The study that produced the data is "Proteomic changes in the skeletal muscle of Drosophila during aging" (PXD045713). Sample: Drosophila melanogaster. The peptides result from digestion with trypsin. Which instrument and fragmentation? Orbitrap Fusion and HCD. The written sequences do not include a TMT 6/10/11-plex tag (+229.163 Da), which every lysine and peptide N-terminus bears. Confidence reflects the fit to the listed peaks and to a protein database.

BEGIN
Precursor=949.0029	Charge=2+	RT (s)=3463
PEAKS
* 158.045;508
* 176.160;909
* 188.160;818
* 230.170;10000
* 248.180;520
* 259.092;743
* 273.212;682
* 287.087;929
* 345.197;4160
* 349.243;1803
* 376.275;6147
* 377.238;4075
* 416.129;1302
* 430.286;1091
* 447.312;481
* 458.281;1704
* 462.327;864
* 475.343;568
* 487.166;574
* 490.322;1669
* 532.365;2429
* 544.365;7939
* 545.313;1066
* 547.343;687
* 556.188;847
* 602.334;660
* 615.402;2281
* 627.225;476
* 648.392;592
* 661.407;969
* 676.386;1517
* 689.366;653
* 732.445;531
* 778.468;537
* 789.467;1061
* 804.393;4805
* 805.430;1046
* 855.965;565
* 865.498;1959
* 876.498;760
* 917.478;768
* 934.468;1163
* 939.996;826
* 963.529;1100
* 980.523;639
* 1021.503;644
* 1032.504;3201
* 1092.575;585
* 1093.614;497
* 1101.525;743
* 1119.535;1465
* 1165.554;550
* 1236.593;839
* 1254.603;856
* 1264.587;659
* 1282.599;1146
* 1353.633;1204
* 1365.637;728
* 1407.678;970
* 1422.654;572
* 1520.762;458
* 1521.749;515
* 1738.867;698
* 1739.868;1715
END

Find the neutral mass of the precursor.
1895.991 Da, the result of (m/z minus 1.00728) times 2.

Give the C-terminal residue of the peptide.
K, that is, lysine.

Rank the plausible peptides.
FIGEEESSGAEGVK (0.99)

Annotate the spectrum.
230.17 (whole tag), 349.24 (a1), 376.28 (y1), 377.24 (b1), 462.33 (a2), 475.34 (y2), 490.32 (b2), 532.37 (y3), 547.34 (b3), 648.39 (a4), 661.41 (y4), 676.39 (b4), 732.45 (y5), 789.47 (y6), 805.43 (b5), 876.50 (y7), 934.47 (b6), 940.00 (parent-H2O 2+), 963.53 (y8), 1021.50 (b7), 1092.58 (y9), 1165.55 (b9), 1236.59 (b10), 1365.64 (b11), 1407.68 (y12), 1422.65 (b12), 1520.76 (y13)

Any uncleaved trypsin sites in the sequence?
Missed cleavages: none.

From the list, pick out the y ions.
y1, y2, y3, y4, y5, y6, y7, y8, y9, y12 and y13.

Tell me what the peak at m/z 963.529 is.
Ion: y8. m/z: 963.529. Corresponds to the last 8 residues (SSGAEGVK), charge 1+.